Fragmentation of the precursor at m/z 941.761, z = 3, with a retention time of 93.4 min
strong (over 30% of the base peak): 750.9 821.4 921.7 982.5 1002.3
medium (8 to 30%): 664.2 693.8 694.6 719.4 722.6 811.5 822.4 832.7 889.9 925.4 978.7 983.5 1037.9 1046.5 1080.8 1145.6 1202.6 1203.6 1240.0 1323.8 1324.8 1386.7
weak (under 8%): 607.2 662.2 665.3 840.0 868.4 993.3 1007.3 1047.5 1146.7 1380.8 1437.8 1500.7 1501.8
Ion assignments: 607.2 -> y7, 664.2 -> y8 +G, 811.5 -> y9 +F, 868.4 -> y10 +G, 925.4 -> y11 +G, 982.5 -> y12 +G, 1145.6 -> y13 +Y, 1202.6 -> y14 +G, 1386.7 -> y16 +PS, 693.8 -> y16^2, 722.6 -> y17^2 +G, 1500.7 -> y18 +G, 750.9 -> y18^2, 832.7 -> y19^2 +Y, 889.9 -> y21^2 +GG, 1002.3 -> y23^2 +PQ, 1037.9 -> y24^2 +A, 821.4 -> b7, 1046.5 -> b9 +PQ, 1323.8 -> b12 +GGY, 1380.8 -> b13 +G, 1437.8 -> b14 +G, 719.4 -> b14^2, 840.0 -> b17^2 +PSG, 921.7 -> b18^2 +Y, 978.7 -> b20^2 +GG, 1007.3 -> b21^2 +G, 1080.8 -> b22^2 +F, 1240.0 -> b26^2, 665.3 -> y8 isotope, 822.4 -> b7 isotope, 983.5 -> y12 isotope, 1047.5 -> b9 isotope, 1146.7 -> y13 isotope, 1324.8 -> b12 isotope, 1501.8 -> y18 isotope
Best candidate: FDRPYAAPQGGYGGPSGYGGGFGGGFGGGR
Match probability: 99%
Monoisotopic mass: 2822.2586 Da
Bonds covered: 16 of 29
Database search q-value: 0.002
Protein: RNA helicase (PAPYR_3459, A0ABQ8UQV3)
Organism: Paratrimastix pyriformis
Precursor neutral mass: 2822.261 Da

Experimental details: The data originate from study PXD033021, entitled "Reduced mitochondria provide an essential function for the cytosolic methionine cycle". Sample source (organism): Paratrimastix pyriformis. Sample conditions: material: cells; tmt channels: differential centrifugation subcellular fractions (LOPIT). The protease here was trypsin. Instrument: Orbitrap Fusion; fragmentation: CID. Fragments were measured at unit resolution, so match them within 0.5 m/z.